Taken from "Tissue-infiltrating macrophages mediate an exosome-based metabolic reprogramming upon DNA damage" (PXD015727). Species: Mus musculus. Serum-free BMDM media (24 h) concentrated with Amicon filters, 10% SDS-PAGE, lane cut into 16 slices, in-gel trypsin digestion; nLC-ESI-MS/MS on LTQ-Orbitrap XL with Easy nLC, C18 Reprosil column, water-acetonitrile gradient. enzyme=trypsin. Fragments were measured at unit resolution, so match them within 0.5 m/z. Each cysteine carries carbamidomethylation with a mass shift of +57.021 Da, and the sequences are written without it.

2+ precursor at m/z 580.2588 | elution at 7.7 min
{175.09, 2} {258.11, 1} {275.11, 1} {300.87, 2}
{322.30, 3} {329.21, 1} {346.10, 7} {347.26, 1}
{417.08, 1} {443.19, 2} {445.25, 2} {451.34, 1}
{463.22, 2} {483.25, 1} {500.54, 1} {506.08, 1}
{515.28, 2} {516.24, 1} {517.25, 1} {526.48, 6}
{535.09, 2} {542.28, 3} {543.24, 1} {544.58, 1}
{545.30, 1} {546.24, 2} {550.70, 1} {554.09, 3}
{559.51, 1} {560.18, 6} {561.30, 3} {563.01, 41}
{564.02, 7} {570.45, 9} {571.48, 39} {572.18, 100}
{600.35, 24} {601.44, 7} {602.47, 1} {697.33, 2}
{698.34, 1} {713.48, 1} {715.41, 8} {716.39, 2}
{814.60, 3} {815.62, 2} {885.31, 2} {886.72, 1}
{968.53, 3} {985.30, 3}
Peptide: CNAVDHCKR
Confidence in the match: confident
Monoisotopic mass: 1158.5022 Da; Share of listed intensity explained: 64%; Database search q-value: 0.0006; Source protein: Prosaposin (Psap, Q61207); Taxon: Mus musculus; Precursor neutral mass: 1158.503 Da
Labelled peaks: 463.22 -> y(3), 600.35 -> y(4), 715.41 -> y(5), 443.19 -> y(7)(2+), 346.10 -> b(3), 560.18 -> b(5), 985.30 -> b(8), 542.28 -> b(5)-H2O, 968.53 -> b(8)-NH3, 571.48 -> prec-H2O(2+), 572.18 -> prec-NH3(2+), 601.44 -> y(4)+i, 716.39 -> y(5)+i